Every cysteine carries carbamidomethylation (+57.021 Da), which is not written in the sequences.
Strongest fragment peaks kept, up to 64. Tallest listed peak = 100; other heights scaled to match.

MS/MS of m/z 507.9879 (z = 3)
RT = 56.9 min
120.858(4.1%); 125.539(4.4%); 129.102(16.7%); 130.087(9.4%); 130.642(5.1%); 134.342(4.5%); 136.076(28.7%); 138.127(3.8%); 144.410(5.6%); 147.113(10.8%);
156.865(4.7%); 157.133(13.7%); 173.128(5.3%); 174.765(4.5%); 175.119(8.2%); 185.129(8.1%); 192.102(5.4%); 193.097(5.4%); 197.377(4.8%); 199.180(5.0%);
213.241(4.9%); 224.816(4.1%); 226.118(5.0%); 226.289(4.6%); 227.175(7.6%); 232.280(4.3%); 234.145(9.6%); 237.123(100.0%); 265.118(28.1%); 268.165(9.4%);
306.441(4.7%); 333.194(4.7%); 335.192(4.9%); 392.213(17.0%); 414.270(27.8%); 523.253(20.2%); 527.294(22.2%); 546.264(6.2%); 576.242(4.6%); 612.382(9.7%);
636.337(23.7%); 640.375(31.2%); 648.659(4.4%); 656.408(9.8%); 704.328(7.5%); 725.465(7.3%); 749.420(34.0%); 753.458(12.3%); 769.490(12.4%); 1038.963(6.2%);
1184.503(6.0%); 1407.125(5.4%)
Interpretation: RQLELILNKPGLK 65%; RQLELLLNKPGLK 35%
The sequence fits with Ile and with Leu.
Measured neutral mass: 1520.942 Da
Explained peaks under the best match: 147.113 [y1], 414.270 [y4], 656.408 [y6], 769.490 [y7], 527.294 [b4], 640.375 [b5], 753.458 [b6], 129.102 [y1-H2O], 130.087 [y1-NH3], 612.382 [a5], 725.465 [a6], 268.165 [int. PGL]

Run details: Organism(s): Sparus aurata. The peptides come from proteins digested with trypsin. For these measurements the instrument was Q Exactive.